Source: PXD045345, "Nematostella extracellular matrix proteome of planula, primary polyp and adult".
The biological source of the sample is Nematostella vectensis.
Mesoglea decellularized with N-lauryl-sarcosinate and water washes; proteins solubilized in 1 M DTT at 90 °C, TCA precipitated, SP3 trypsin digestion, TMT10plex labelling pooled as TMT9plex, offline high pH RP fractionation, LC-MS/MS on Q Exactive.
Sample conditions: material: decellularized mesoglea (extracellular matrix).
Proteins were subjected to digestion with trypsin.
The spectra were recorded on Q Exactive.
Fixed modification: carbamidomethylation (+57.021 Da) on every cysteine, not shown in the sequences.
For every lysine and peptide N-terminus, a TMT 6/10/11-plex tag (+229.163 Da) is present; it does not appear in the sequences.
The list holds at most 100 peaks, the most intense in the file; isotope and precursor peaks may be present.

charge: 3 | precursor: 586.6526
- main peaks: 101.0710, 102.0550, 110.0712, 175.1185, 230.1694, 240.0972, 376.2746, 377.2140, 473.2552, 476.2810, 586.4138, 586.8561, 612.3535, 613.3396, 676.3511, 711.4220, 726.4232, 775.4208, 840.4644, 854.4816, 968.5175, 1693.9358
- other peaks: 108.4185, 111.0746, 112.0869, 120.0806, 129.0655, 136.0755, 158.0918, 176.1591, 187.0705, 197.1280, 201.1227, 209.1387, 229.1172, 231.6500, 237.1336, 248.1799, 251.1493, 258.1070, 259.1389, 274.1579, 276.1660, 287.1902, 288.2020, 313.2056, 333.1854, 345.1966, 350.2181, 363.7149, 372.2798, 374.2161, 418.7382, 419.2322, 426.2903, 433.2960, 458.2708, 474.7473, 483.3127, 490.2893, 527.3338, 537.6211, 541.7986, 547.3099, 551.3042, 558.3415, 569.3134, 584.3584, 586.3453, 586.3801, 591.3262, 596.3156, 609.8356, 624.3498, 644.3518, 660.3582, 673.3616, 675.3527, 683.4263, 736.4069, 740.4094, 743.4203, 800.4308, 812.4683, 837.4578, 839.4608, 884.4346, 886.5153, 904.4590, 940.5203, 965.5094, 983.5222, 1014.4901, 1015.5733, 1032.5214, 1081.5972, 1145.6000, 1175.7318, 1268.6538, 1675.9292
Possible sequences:
1. M(ox)LGEVEQLHVTTR (confidence 99%)
Elemental formula: C72[13C]4H129N20[15N]O24S; Theoretical neutral mass: 1756.9345 Da; Precursor mass error: +0.9 ppm; Matched intensity: 69%; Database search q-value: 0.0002; Protein match: Laminin subunit gamma-1 (NEMVEDRAFT_v1g119462, A7SIF3); Protein's organism: Nematostella vectensis; Measured neutral mass: 1756.936 Da; Residues the ladder does not order: M1-L2
Peaks accounted for:
175.1185: y1 +R
276.1660: y2 +T
377.2140: y3 +T
476.2810: y4 +V
613.3396: y5 +H
726.4232: y6 +L
363.7149: y6++
854.4816: y7 +Q
983.5222: y8 +E
541.7986: y9++ +V
1268.6538: y11 +GE
490.2893: b2 +M(ox)L
547.3099: b3 +G
676.3511: b4 +E
775.4208: b5 +V
904.4590: b6 +E
1032.5214: b7 +Q
1145.6000: b8 +L
158.0918: y1-NH3
259.1389: y2-NH3
458.2708: y4-H2O
596.3156: y5-NH3
837.4578: y7-NH3
418.7382: y7-H2O++
419.2322: y7-NH3++
965.5094: y8-H2O
426.2903: b2-CH4SO
483.3127: b3-CH4SO
612.3535: b4-CH4SO
711.4220: b5-CH4SO
840.4644: b6-CH4SO
968.5175: b7-CH4SO
187.0705: int(GE)
201.1227: int(VT)
209.1387: int(HV-CO)
229.1172: int(EV)
237.1336: int(HV)
240.0972: int(EQ-H2O)
251.1493: int(LH)
258.1070: int(EQ)
350.2181: int(LHV)
101.0710: immonium Q
102.0550: immonium E
110.0712: immonium H
112.0869: immonium R-NH3
230.1694: whole tag
111.0746: immonium H 13C